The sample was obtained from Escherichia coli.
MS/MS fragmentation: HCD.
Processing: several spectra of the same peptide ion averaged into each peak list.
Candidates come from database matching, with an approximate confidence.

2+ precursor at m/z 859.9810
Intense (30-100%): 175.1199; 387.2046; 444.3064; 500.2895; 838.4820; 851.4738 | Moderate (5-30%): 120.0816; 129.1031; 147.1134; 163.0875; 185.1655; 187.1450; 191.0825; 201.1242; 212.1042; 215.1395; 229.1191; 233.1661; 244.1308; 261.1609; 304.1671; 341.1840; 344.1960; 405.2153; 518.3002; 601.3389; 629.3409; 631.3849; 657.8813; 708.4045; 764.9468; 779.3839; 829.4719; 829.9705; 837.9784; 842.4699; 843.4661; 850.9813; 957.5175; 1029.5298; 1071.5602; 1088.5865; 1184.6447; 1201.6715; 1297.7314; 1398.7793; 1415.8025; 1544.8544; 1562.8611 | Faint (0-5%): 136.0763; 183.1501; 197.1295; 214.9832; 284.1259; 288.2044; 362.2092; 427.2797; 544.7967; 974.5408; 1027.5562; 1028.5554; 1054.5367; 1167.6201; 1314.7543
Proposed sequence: (+43.01)-FITIINNTLSDIRR (confidence 0.99)
Modified residues: carbamylation on the N-terminus; Monoisotopic mass: 1717.9475 Da; Protein: Dihydrolipoyllysine-residue acetyltransferase component of pyruvate dehydrogenase complex (aceF, P06959); Order taken from the database: N7-D11, I12-R13
Annotated peaks: F immonium 120.0816, a1 163.0875, y1 175.1199, internal IT-CO 187.1450, b1 191.0825, internal IT-H2O 197.1295, internal LS 201.1242, internal IT 215.1395, internal DI 229.1191, b2 304.1671, b3-H2O 387.2046, b3 405.2153, y3-NH3 427.2797, y3 444.3064, b4-H2O 500.2895, b4 518.3002, y9(2+) 544.7967, y10(2+) 601.3389, y5-NH3 629.3409, b5 631.3849, y11(2+) 657.8813, y12(2+) 708.4045, y13(2+) 764.9468, y7-NH3 843.4661, precursor-H2O(2+) 850.9813, precursor-NH3(2+) 851.4738, y8-NH3 957.5175, y8 974.5408, y9-NH3 1071.5602, y9 1088.5865, y10-NH3 1184.6447, y10 1201.6715, y11-NH3 1297.7314, y11 1314.7543, y12-NH3 1398.7793, y12 1415.8025, b13 1544.8544